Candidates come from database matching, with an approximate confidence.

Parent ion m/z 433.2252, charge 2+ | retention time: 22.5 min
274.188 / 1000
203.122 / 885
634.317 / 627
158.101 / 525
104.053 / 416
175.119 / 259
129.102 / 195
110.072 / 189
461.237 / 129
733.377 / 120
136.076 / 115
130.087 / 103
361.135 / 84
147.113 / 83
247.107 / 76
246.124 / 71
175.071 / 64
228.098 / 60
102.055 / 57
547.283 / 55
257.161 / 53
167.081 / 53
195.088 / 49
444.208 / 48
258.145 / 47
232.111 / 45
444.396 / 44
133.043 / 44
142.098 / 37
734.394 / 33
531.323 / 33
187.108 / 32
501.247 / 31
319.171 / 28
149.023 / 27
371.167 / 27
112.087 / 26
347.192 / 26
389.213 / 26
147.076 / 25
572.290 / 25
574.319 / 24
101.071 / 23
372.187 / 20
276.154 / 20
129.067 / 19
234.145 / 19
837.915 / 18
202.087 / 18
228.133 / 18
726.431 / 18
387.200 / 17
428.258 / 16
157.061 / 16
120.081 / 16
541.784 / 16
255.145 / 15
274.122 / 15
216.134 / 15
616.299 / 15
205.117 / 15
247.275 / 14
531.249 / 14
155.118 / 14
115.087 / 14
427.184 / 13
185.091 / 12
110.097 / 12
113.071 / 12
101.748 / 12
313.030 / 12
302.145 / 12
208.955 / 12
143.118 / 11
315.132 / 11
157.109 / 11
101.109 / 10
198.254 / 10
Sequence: QYLNAEK (90%)
Mass error: +2.0 ppm | Matched intensity: 15% | Bond coverage: 5 of 6 | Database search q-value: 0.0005 | Precursor neutral mass: 864.436 Da | Residues whose order the peaks leave open: Q1-Y2
Fragment annotation: 101.071 (a1), 102.055 (immonium E), 129.102 (y1-H2O), 130.087 (y1-NH3), 136.076 (immonium Y), 147.113 (y1), 258.145 (y2-H2O), 274.122 (b2-H2O), 276.154 (y2), 347.192 (y3), 387.200 (b3-H2O), 444.208 (y4-NH3), 461.237 (y4), 501.247 (b4-H2O), 574.319 (y5)
Likely also present: MVSSADVR, charge 2, m/z 432.72; its peaks: 175.119 (y1), 274.188 (y2), 389.213 (y3), 547.283 (y5), 634.317 (y6), 733.377 (y7)

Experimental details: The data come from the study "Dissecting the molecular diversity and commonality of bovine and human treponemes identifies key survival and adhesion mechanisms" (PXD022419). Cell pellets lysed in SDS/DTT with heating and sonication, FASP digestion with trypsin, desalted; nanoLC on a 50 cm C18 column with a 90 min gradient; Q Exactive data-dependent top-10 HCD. Sample conditions: material: cell pellet. The proteins underwent trypsin digestion. The mass spectrometer was Q Exactive.